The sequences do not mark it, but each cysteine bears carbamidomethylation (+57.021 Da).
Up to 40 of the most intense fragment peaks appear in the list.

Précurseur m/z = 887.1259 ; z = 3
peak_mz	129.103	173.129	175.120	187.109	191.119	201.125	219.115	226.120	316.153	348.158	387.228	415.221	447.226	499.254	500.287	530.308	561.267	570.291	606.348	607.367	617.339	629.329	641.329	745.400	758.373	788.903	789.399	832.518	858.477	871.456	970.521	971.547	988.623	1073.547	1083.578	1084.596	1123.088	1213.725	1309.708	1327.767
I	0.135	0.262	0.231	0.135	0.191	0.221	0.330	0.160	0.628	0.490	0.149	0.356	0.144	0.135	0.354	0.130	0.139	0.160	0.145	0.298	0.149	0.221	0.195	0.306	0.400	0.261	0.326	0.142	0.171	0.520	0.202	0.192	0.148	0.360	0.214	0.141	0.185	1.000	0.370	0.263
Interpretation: SLDVVSGTDGQKYPELVLEQ[+0.9840]PLDR (0.90)
Modified residues: deamidation on Q20
Molecular formula: C116H187N29O42
Precursor error: +6.4 ppm
Cleavages seen: 11 of 23
Protein's organism: Homo sapiens
Neutral mass: 2658.356 Da
Fragment matches: 173.129 [a2], 175.120 [y1], 187.109 [internal VS], 201.125 [b2], 316.153 [b3], 387.228 [a4], 415.221 [b4], 500.287 [y4], 629.329 [y5], 758.373 [y6], 871.456 [y7], 970.521 [y8], 1073.547 [y19^2], 1123.088 [y20^2], 1309.708 [y11]

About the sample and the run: The origin of the sample is Homo sapiens. For these spectra the fragmentation method was HCD.